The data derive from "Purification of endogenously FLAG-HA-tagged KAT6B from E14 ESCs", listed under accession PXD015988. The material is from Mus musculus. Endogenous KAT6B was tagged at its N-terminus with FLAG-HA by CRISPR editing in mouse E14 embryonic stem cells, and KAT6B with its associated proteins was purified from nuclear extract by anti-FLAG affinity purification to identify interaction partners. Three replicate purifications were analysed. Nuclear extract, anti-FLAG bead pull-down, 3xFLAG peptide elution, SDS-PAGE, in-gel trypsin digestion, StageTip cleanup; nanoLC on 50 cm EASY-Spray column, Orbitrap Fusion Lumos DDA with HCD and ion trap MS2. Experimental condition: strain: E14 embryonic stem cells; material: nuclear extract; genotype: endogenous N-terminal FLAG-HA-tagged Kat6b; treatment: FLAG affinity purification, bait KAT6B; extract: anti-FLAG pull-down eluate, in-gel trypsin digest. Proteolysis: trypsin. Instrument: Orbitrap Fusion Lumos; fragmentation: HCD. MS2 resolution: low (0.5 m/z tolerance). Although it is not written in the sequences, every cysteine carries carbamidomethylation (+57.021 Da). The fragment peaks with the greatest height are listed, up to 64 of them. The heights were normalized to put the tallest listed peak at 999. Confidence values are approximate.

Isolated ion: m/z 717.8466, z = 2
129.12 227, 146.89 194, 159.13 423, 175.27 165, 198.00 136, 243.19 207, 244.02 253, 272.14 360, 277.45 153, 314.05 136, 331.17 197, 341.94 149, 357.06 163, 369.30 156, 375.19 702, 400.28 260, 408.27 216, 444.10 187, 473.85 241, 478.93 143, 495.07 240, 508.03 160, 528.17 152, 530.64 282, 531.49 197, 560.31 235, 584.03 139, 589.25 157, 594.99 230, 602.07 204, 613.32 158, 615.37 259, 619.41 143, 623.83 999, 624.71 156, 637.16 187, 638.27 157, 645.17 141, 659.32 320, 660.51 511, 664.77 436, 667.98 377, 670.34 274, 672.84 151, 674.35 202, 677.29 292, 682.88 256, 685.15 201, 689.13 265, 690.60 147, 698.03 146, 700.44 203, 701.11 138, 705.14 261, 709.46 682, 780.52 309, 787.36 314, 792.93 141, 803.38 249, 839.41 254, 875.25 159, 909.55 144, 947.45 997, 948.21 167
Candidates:
#1 GMWICQVCRPK	0.99
Modified residues: only the fixed ones
Species: Mus musculus
Precursor neutral mass: 1433.679 Da
Residues the ladder does not order: G1-M2, P10-K11
Annotation:
m/z 129.12: y(1)-H2O
m/z 159.13: immonium W
m/z 244.02: y(2)
m/z 357.06: b(3)-H2O
m/z 375.19: b(3)
m/z 400.28: y(3)
m/z 560.31: y(4)
m/z 623.83: y(9)++
m/z 659.32: y(5)
m/z 787.36: y(6)
m/z 947.45: y(7)